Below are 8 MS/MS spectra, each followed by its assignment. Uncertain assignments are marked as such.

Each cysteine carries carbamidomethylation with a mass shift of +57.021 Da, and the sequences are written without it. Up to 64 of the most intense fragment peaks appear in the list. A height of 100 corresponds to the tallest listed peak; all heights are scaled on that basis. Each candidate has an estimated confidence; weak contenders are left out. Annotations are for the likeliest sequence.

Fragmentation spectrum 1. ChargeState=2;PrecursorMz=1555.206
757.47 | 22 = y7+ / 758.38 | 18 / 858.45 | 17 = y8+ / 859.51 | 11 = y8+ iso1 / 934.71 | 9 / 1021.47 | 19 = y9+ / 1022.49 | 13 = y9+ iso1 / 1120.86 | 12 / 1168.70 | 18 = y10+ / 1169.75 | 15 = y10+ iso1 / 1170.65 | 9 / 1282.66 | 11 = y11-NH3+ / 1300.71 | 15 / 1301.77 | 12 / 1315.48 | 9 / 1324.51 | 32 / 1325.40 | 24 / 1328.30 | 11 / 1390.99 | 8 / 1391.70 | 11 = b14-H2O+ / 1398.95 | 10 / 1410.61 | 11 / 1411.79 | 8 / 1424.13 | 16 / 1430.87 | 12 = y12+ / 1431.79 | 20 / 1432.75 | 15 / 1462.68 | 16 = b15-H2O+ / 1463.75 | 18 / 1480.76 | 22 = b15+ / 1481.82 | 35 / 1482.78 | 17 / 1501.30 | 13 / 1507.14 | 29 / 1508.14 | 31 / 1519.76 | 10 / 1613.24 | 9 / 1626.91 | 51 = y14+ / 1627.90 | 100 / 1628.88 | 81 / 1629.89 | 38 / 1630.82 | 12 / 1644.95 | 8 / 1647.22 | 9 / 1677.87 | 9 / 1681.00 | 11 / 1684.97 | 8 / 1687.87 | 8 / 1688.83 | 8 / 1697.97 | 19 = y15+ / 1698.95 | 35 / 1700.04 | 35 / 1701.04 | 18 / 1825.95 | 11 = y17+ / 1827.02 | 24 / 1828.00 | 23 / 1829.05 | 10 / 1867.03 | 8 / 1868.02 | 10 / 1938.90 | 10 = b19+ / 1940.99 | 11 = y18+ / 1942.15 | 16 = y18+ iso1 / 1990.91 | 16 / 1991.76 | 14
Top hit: CTAGAPWYATSDGAAPVMMFYTPNGGWVK selected as M+3
Match confidence: likely, 70%
Close rivals: CTAGAPWYATSDGAAPVMMFYTPN[Deamidated]GGWVK selected as M+2, long shot, 20%
Observed mass: 3108.397 Da (M+3 peak)

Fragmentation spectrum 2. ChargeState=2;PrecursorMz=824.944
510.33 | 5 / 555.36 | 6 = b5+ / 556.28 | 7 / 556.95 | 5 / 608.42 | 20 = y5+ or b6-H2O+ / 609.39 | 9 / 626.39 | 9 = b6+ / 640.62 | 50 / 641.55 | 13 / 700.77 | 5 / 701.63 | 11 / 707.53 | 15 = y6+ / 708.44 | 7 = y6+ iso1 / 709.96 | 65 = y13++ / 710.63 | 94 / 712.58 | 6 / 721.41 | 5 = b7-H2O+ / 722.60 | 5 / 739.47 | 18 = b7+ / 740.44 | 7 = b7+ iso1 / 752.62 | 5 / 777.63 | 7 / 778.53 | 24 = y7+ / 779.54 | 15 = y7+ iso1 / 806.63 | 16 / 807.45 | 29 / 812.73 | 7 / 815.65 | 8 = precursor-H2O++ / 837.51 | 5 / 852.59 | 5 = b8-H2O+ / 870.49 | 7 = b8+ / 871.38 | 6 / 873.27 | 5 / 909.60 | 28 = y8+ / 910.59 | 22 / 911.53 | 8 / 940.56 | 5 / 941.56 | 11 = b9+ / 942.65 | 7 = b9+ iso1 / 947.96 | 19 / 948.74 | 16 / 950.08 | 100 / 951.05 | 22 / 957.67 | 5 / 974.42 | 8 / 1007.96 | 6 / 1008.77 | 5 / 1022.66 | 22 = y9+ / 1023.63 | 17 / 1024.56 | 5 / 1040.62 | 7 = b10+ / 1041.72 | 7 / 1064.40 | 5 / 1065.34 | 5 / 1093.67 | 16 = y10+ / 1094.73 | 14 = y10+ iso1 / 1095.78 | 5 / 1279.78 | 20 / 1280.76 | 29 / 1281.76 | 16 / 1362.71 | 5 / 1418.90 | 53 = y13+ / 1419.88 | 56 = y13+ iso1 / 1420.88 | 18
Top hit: TQPDLAIMAVNTFVK selected as M+1
Match confidence: near certain, 99%
Close rivals: nothing close
Elemental formula: C74H122N18O22S
Observed mass: 1647.873 Da (M+1 peak)

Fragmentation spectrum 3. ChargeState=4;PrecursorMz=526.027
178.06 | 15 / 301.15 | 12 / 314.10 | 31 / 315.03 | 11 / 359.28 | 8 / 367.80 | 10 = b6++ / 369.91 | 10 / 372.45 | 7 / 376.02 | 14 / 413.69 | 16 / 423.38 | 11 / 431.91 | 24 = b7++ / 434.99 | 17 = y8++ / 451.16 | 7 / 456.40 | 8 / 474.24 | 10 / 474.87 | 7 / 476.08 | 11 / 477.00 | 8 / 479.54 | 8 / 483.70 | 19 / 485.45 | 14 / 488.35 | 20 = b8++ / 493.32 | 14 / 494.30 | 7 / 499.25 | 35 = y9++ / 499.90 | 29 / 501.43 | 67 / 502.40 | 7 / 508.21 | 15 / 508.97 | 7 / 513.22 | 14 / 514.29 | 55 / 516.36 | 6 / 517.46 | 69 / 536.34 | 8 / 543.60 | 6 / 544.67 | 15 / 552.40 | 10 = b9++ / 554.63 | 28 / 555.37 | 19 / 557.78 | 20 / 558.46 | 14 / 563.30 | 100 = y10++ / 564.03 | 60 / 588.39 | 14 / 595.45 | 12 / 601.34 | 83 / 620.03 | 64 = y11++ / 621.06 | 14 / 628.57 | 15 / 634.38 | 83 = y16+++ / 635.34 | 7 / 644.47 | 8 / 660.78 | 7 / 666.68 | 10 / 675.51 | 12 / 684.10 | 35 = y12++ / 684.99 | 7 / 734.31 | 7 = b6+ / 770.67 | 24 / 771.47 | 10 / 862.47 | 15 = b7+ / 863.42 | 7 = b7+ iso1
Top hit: AKYNQEQIQELAHISATR selected as M+1
Match confidence: very likely, 90%
Close rivals: nothing close
Elemental formula: C90H146N28O30
Observed mass: 2100.079 Da (M+1 peak)

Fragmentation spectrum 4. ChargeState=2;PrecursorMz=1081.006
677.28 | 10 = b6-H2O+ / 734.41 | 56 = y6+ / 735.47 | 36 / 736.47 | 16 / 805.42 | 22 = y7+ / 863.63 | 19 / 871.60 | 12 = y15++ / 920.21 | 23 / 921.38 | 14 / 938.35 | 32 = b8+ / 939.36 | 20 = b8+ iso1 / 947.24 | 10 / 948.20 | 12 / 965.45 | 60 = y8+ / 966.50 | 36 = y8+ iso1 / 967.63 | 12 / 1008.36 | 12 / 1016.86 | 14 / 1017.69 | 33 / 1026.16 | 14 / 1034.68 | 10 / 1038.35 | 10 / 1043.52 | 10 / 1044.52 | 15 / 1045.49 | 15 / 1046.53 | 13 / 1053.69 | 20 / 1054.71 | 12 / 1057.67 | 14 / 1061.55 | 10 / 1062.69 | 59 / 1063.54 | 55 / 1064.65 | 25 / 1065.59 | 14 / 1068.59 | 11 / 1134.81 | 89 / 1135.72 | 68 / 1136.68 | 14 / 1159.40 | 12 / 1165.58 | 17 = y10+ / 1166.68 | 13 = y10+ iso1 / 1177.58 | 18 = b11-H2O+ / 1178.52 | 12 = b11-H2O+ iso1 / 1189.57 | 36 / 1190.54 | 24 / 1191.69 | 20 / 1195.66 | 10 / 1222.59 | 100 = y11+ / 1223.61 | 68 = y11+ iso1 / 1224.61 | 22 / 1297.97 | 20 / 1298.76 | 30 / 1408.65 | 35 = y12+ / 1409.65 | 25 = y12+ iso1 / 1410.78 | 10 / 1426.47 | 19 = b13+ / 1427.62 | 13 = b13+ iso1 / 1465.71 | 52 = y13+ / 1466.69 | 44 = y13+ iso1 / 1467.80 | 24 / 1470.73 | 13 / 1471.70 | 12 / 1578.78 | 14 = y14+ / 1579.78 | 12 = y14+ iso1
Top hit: ESSDYLGWGTVCAPEFTIK selected as M+1
Match confidence: near certain, 99%
Close rivals: nothing close
Elemental formula: C97H142N22O32S
Observed mass: 2159.997 Da (M+1 peak)

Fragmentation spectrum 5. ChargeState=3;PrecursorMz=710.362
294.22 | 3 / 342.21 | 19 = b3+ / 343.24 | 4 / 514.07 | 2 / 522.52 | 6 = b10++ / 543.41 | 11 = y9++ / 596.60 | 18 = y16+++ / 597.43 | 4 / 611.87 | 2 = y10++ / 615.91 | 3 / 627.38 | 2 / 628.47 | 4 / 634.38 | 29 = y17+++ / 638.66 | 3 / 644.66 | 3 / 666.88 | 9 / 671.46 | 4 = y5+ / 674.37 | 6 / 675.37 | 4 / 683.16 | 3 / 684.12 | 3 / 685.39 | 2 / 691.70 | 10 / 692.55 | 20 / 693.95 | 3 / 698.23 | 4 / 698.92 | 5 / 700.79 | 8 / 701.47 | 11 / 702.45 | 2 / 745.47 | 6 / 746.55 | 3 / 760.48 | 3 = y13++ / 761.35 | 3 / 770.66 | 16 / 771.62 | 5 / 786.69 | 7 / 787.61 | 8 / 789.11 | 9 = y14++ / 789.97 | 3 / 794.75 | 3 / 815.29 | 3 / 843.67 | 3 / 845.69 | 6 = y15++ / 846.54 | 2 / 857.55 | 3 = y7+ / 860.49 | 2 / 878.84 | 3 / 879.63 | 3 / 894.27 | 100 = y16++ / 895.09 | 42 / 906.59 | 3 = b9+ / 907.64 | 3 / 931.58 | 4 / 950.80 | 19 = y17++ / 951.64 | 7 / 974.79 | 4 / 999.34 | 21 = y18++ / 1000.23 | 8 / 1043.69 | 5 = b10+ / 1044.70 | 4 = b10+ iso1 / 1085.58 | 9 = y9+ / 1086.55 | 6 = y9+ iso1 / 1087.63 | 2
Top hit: MPLPLGVVVHPMADEFYGR selected as M+1
Match confidence: near certain, 99%
Close rivals: nothing close
Elemental formula: C98H150N24O25S2
Observed mass: 2128.064 Da (M+1 peak)

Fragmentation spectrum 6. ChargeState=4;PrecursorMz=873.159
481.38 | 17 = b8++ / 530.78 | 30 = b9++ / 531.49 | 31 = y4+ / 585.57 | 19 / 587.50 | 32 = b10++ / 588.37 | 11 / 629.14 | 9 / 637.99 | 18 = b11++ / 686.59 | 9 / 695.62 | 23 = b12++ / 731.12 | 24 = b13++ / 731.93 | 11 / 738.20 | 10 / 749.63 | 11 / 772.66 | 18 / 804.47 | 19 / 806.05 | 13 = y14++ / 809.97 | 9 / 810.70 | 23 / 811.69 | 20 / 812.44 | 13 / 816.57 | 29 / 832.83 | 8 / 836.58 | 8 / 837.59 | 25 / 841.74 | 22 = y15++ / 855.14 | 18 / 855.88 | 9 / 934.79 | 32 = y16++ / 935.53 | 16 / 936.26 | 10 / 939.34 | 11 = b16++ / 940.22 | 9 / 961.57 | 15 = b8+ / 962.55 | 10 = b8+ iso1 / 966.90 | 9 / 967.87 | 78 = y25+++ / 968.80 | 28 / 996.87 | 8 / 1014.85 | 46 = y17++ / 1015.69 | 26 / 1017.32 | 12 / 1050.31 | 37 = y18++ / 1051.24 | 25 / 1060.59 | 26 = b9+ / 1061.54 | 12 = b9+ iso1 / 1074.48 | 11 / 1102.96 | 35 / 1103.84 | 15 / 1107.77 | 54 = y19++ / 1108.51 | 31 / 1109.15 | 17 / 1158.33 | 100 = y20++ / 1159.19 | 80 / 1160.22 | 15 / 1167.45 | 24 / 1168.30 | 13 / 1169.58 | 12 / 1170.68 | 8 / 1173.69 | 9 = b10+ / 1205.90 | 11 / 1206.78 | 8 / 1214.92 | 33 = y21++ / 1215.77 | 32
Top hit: LIHHSDEEVLTDACWALSYLSDGDNDRIDK selected as M+2
Match confidence: very likely, 85%
Close rivals: LIHHSDEEVLTDACWALSYLSDGDN[Deamidated]DRIDK selected as M+1, long shot, 5%
Elemental formula: C149H227N41O54S
Observed mass: 3488.607 Da (M+2 peak)

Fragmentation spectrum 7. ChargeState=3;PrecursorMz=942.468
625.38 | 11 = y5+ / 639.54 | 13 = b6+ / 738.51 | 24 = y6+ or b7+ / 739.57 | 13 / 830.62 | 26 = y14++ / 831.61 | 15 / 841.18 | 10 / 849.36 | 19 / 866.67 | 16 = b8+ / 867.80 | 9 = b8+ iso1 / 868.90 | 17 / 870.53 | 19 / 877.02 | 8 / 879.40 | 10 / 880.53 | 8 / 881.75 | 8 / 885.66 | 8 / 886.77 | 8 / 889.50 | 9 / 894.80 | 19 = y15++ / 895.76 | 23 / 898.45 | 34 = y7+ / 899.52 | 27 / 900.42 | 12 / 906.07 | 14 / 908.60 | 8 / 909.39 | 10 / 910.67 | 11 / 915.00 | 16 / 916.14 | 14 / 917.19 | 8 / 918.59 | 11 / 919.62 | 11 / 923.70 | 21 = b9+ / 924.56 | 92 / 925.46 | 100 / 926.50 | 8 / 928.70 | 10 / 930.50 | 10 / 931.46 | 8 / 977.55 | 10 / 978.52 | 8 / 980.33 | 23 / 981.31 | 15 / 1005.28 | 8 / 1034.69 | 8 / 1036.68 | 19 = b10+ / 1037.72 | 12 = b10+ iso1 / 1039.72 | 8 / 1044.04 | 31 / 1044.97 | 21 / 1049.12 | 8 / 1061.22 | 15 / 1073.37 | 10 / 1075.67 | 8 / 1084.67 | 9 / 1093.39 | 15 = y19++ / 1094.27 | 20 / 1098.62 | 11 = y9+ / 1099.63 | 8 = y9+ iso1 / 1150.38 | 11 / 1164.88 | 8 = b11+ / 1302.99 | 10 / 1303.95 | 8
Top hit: ALVELLVQGLQAQDSCSICLDDFTK selected as M+2
Match confidence: long shot, 35%
Close rivals: ALVELLVQGLQAQ[Deamidated]DSCSICLDDFTK selected as M+1, long shot, 30%; ALVELLVQGLQ[Deamidated]AQDSCSICLDDFTK selected as M+1, long shot, 5%
Observed mass: 2824.382 Da (M+2 peak)

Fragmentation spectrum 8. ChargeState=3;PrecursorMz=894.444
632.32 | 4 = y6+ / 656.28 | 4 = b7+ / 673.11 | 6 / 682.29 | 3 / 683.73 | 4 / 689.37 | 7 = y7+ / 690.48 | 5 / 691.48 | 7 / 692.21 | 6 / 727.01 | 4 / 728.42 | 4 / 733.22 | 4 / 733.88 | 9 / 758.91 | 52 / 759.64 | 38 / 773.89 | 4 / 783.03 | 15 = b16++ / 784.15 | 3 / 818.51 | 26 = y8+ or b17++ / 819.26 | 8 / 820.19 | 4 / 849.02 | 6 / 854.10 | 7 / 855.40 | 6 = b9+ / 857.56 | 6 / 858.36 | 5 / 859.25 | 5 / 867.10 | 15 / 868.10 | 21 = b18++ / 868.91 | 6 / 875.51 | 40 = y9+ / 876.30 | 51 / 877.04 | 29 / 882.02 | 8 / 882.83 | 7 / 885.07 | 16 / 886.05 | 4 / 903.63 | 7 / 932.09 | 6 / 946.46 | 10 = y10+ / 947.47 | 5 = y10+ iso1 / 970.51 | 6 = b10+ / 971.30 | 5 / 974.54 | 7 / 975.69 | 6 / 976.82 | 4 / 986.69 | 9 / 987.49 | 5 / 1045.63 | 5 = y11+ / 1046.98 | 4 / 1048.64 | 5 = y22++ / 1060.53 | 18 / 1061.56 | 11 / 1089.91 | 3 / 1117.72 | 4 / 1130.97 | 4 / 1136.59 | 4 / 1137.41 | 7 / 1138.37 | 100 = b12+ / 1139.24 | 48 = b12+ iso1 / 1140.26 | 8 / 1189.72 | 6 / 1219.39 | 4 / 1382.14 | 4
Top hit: VAEADVAAQDPAVEVVAVAGEGEEAGAR selected as M+1
Match confidence: very likely, 90%
Close rivals: nothing close
Elemental formula: C112H182N32O44
Observed mass: 2680.310 Da (M+1 peak)

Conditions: The sample was prepared from Chlamydomonas reinhardtii. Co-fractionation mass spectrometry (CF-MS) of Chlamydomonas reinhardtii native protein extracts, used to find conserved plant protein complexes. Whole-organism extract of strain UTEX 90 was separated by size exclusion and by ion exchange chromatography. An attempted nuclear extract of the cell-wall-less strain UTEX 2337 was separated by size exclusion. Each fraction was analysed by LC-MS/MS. Proteolytic enzyme: trypsin. Fragments were measured at unit resolution, so match them within 0.5 m/z.